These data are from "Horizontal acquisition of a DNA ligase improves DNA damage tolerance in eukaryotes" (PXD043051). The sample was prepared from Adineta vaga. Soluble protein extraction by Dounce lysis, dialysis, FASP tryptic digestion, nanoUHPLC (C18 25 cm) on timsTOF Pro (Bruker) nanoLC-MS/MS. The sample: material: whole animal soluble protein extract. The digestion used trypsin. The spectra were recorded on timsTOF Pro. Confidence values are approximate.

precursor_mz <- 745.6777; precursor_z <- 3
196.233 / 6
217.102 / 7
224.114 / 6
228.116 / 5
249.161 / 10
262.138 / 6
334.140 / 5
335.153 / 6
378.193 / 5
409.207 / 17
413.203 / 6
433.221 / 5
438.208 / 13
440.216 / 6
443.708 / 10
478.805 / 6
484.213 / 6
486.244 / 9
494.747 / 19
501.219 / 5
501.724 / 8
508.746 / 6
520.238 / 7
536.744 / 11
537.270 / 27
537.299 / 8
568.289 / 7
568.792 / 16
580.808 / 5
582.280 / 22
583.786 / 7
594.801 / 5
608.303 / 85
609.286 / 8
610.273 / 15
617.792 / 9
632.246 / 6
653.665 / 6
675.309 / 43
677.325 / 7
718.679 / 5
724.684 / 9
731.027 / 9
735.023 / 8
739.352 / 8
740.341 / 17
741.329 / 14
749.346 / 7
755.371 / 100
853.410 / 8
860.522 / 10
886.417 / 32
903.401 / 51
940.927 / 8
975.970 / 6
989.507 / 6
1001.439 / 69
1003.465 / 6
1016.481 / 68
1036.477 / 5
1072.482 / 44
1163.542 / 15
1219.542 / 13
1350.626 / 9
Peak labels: 262.14 = y2 | 409.21 = y3 | 537.27 = y4 | 608.30 = y5 | 755.37 = y6 | 378.19 = y6 2+ | 886.42 = y7 | 443.71 = y7 2+ | 1001.44 = y8 | 501.22 = y8 2+ | 1072.48 = y9 | 536.74 = y9 2+ | 1219.54 = y10 | 610.27 = y10 2+ | 1036.48 = y17 2+ | 740.34 = b6 | 903.40 = b7 | 1016.48 = b8 | 508.75 = b8 2+ | 1163.54 = b9 | 582.28 = b9 2+ | 617.79 = b10 2+ | 675.31 = b11 2+ | 520.24 = y4-NH3 | 739.35 = y12-H2O 2+ | 609.29 = b10-NH3 2+ | 249.16 = a2 | 334.14 = int(FAD)
Top hit: YLNHPDYLFADMFAQFN[+0.9840]K 99%
Modifications: deamidation on N17; Calculated monoisotopic mass: 2234.0143 Da; Cleavages seen: 12 of 17; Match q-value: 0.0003